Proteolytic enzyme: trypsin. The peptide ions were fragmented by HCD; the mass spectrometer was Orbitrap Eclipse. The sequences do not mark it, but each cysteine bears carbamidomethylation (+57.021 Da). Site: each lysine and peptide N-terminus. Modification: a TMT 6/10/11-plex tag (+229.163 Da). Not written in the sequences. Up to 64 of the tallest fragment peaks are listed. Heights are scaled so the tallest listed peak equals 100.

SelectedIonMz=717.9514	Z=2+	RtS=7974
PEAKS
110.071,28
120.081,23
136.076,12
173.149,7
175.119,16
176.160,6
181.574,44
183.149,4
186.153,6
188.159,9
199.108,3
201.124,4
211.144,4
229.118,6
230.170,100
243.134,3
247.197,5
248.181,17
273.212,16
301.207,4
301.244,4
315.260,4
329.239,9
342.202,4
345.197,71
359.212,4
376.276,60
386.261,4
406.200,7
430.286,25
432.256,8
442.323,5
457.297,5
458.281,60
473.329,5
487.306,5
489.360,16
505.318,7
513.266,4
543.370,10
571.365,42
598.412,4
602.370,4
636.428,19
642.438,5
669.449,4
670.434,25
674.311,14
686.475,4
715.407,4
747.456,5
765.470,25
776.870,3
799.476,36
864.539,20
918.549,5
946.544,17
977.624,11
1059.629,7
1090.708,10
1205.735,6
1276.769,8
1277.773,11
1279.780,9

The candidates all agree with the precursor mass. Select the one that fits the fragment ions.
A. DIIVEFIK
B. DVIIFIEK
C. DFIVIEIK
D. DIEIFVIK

Option: A; peptide: DIIVEFIK. Tally of matched b and y ions: 14 for A, 7 for B, 6 for C and 8 for D.

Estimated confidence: 99%
Fragment assignments:
230.170  whole tag
345.197  b1
376.276  y1
458.281  b2
571.365  b3
799.476  b5
430.286  a2
670.434  b4
765.470  y4
120.081  imm(F)
864.539  y5
636.428  y3
946.544  b6
489.360  y2
977.624  y6
1090.708  y7
543.370  a3
1059.629  b7
229.118  int VE
918.549  a6
747.456  y4-H2O
642.438  a4
201.124  int VE-CO
342.202  int IVE